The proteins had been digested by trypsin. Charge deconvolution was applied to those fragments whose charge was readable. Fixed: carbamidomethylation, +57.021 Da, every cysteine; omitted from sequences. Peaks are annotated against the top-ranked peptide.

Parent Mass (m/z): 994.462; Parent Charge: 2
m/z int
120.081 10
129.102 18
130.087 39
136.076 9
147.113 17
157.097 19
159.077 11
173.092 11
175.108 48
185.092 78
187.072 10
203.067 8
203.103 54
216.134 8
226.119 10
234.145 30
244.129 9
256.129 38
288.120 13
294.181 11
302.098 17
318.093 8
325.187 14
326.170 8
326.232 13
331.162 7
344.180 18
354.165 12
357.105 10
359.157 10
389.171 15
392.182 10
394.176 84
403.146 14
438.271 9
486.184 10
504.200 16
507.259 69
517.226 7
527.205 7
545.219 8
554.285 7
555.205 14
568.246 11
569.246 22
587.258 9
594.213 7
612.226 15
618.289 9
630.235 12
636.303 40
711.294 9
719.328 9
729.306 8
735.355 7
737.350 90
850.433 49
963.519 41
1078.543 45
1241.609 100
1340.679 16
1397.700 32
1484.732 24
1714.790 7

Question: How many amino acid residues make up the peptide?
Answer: Peptide length = 18 residues.

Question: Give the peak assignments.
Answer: 147.113 y1+ | 234.145 y2+ | 394.176 y3+ | 507.259 y4+ | 636.303 y5+ | 737.350 y6+ | 850.433 y7+ | 963.519 y8+ | 1078.543 y9+ | 1241.609 y10+ | 1340.679 y11+ | 1397.700 y12+ | 1484.732 y13+ | 1714.790 y15+ | 203.103 b2+ | 389.171 b4+ | 129.102 y1-H2O+ | 130.087 y1-NH3+ | 216.134 y2-H2O+ | 618.289 y5-H2O+ | 185.092 b2-H2O+ | 256.129 b3-H2O+ | 486.184 b5-H2O+ | 630.235 b7-H2O+ | 729.306 b8-H2O+ | 175.108 a2+ | 157.097 internal-GV | 159.077 internal-AD-CO | 173.092 internal-TA | 187.072 internal-AD | 203.067 internal-DS | 226.119 internal-SGV-H2O | 244.129 internal-SGV | 288.120 internal-TAD | 302.098 internal-ADD | 318.093 internal-DDS | 326.170 internal-LTE-H2O | 344.180 internal-LTE | 359.157 internal-DSGV | 392.182 internal-YDL | 403.146 internal-TADD | 136.076 imm Y

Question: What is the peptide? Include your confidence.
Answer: TTADDSGVYDLLTELCSK [near certain]

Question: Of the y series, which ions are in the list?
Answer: y1, y2, y3, y4, y5, y6, y7, y8, y9, y10, y11, y12, y13 and y15.